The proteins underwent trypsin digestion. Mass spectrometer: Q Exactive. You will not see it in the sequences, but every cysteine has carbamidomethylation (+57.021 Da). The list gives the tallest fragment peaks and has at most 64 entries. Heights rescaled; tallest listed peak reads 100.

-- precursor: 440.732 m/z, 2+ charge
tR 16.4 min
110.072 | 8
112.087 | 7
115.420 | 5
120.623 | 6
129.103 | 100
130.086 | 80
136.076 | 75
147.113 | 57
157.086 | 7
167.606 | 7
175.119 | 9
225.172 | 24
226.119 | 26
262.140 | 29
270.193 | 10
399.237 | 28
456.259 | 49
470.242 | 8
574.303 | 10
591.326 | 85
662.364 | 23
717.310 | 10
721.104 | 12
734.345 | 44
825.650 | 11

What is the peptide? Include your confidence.
#1 RIEGYDK	very strong, 98%

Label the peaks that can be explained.
imm(R-17) (112.087), y1-18 (129.103), y1-17 (130.086), imm(Y) (136.076), y1 (147.113), y2 (262.140), b2 (270.193), b3 (399.237), b4 (456.259), b6 (734.345)

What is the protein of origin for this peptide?
Flagellar hook-associated protein 2 (FUT82_09650, A0AAE6M8C7, Treponema phagedenis), residues 619 to 625; number of other genes with the same peptide: 1.

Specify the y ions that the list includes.
y1 and y2.

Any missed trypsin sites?
1, on the C-terminal side of R1.